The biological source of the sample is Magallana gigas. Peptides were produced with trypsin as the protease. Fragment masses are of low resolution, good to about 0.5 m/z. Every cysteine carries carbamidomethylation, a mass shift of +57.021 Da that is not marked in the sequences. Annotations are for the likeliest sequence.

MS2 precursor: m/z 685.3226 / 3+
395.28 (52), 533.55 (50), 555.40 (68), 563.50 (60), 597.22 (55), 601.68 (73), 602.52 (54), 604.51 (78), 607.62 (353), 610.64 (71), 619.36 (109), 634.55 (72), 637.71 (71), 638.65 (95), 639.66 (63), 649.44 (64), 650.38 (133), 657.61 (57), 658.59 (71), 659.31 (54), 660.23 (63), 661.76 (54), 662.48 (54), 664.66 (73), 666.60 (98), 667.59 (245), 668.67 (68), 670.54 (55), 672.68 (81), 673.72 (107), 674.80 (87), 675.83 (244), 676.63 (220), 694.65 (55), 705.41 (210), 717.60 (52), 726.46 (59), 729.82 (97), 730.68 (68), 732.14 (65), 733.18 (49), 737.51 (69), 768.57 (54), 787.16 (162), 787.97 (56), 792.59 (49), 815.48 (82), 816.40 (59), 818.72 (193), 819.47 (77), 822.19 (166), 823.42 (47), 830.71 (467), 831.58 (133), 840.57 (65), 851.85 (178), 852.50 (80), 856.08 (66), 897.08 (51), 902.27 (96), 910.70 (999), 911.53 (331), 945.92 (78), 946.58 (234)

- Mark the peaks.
  910.70: y16^2+
830.71: y15^2+
607.62: y16^3+
787.16: y14^2+
650.38: b6-17
729.82: y13^2+
815.48: y7
694.65: y12^2+
395.28: b3

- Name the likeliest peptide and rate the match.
  YACSNALMQSLHLSAMEK [confident, 99%]